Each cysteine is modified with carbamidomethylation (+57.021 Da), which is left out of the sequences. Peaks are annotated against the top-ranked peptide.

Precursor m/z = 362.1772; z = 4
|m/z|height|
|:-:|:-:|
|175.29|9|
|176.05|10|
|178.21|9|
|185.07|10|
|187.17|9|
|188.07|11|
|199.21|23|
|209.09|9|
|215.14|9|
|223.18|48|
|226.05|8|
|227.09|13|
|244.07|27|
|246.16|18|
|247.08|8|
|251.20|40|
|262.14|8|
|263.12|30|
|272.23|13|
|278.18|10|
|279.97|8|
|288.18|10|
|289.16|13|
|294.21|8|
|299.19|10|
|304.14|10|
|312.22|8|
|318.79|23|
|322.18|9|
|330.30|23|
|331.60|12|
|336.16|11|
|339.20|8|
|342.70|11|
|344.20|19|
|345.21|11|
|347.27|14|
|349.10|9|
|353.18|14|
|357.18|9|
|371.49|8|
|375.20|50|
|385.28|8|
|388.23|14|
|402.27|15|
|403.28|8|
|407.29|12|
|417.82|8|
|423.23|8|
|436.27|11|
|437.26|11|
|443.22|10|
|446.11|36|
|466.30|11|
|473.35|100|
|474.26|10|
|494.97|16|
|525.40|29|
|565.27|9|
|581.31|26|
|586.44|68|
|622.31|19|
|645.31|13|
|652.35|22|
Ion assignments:
175.29  y1
289.16  y2
388.23  y3
525.40  y4
417.82  y7^2+
446.11  y8^2+
494.97  y9^2+
244.07  b2
357.18  b3
339.20  b3-H2O
Possible peptides:
  DQLTPGDGHHVNR	0.99
Chemical formula: C59H92N22O21
Calculated mass: 1444.6807 Da
Precursor mass error: -0.7 ppm
Backbone bonds with an ion: 9 of 12
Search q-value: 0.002
Taxon: Mus musculus
Precursor neutral mass: 1444.680 Da
Order not shown by the fragments: D1-Q2, D7-H9

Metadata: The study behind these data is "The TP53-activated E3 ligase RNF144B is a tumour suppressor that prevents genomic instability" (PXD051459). This sample is of Mus musculus origin. Conditions of this sample: material: oncogene-expressing (E1A, HRas G12V) mouse embryonic fibroblasts; genotype: control shRNA (Renilla); medium: DMEM with 10% FBS. Proteins were digested with trypsin. Fragmentation by HCD; spectra measured on Orbitrap Eclipse. Fragment m/z values are accurate only to about 0.5.